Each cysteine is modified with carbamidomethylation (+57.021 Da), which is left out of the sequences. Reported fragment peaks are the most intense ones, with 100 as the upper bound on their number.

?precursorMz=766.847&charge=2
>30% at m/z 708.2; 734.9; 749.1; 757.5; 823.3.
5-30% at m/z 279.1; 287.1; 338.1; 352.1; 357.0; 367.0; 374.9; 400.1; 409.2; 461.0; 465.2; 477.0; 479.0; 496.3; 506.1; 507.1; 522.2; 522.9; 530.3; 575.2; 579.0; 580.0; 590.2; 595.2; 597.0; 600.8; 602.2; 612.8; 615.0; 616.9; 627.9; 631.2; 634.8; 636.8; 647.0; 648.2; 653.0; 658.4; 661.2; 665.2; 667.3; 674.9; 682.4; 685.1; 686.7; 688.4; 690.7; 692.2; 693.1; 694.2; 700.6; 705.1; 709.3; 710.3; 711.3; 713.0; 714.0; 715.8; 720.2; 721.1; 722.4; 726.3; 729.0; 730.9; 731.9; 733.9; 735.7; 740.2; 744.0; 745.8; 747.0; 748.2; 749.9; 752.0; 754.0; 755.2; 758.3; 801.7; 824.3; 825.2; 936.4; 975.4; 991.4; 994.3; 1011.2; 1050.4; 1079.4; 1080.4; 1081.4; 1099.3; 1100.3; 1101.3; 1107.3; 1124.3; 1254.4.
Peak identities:
| m/z | ion |
|---|---|
| 338.1 | y2 |
| 409.2 | y3 |
| 522.2 | y4 |
| 708.2 | y5 |
| 823.3 | y6 |
| 936.4 | y7 |
| 1050.4 | y8 |
| 1254.4 | y10 |
| 627.9 | y10++ |
| 279.1 | b2 |
| 597.0 | b5 |
| 710.3 | b6 |
| 1011.2 | b8 |
| 1124.3 | b9 |
| 590.2 | y9-H2O++ |
| 579.0 | b5-H2O |
| 692.2 | b6-H2O |
| 693.1 | b6-NH3 |
| 994.3 | b8-NH3 |
| 1107.3 | b9-NH3 |
| 757.5 | parent-H2O++ |
| 709.3 | y5 13C |
| 711.3 | b6 13C |
| 824.3 | y6 13C |
Best hit: YDGM[Oxidation]NLDWLAYR [99%]
Modifications: oxidation on M4; Molecular formula: C69H97N17O21S; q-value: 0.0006; Neutral mass: 1531.679 Da; Termini: one end was not made by the enzyme; Residues the ladder does not order: Y1-D2, G3-M4, Y11-R12

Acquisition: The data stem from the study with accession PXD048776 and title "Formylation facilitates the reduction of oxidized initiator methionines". Sample species: Escherichia coli. Conditions of this sample: method: C18 nanoLC, Orbitrap Fusion Lumos, positive mode, DDA CID. The protease here was trypsin. Spectra were acquired by CID fragmentation. The fragment scans are low resolution (about ±0.5 m/z).